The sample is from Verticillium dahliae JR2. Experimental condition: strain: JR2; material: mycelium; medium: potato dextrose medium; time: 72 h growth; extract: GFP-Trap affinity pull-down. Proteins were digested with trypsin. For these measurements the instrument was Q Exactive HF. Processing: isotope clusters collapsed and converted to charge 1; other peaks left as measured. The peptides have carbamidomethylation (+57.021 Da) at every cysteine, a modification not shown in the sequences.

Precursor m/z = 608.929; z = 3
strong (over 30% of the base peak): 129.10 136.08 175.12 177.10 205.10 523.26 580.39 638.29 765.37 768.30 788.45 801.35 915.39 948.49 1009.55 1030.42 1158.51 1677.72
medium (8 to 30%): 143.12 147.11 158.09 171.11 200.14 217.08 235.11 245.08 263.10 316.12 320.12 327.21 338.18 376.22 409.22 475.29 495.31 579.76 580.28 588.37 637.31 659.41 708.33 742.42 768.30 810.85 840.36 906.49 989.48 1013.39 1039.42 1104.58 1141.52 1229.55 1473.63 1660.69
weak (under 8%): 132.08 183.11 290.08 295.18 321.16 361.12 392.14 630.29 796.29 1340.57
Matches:
- FGFDEAKDNYDNAYR (0.90)
Chemical formula: C81H109N21O28; Calculated mass: 1823.7751 Da; Bond coverage: 13 of 14; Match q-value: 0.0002; Measured neutral mass: 1823.765 Da
Peak identities: 1030.42 is y8, 523.26 is y4, 177.10 is a2, 638.29 is y5, 915.39 is y7, 205.10 is b2, 136.08 is immonium Y, 1677.72 is y14, 175.12 is y1, 1158.51 is y9, 801.35 is y6, 1229.55 is y10, 200.14 is internal AK, 1473.63 is y12, 245.08 is internal DE, 263.10 is internal FD, 320.12 is internal GFD, 409.22 is y3, 810.85 is y13^2, 338.18 is y2, 316.12 is internal DEA, 235.11 is internal AY, 579.76 is y9^2, 1660.69 is y14-17, 1013.39 is y8-17, 158.09 is y1-17, 392.14 is internal FDE, 1340.57 is y11-18, 321.16 is y2-17